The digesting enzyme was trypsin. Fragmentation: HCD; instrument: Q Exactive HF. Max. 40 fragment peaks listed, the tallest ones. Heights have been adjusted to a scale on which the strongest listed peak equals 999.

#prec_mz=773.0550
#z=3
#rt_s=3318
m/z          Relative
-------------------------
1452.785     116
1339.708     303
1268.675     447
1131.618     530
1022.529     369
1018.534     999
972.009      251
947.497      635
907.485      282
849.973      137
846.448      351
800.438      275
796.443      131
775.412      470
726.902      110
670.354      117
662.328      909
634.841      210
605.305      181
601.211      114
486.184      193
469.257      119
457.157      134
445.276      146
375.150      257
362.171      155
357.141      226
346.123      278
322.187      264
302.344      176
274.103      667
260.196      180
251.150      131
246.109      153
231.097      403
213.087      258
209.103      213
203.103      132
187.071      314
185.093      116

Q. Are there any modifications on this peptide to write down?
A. Yes, this peptide carries carbamidomethylation on C18.

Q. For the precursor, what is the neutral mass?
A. From (m/z − 1.00728) × 3 we get 2316.143 Da.

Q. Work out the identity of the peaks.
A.
  1018.534 y10+
  662.328 y6+
  274.103 b3+
  947.497 y9+
  1131.618 y11+
  775.412 y7+
  1268.675 y12+
  231.097 ET internal
  1022.529 y19++
  846.448 y8+
  187.071 GE internal
  1339.708 y13+
  907.485 y17++
  346.123 TED internal
  800.438 y15++
  322.187 IAH internal
  213.087 ET-H2O internal
  375.150 b4+
  972.009 y18++
  357.141 b4-H2O+
  209.103 AH internal
  634.841 y12++
  486.184 b5-H2O+
  605.305 y5+
  260.196 y2+
  362.171 DVF internal
  246.109 a3+
  445.276 y4+
  849.973 y16++
  203.103 ET-CO internal
  251.150 HL internal
  469.257 FIAH internal
  670.354 y13++
  1452.785 y14+
  601.211 b6-H2O+
  726.902 y14++

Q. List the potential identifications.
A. SGETEDVFIAHLATALGC[Carbamidomethyl]GQIK [firm]

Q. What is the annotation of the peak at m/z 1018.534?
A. m/z 1018.534 is assigned as y10+, that is, the last 10 residues (ATALGCGQIK), charge 1+.

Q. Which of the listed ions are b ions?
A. b3 and b4.

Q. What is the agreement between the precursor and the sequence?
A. Expected m/z 773.0546; deviation +0.5 ppm.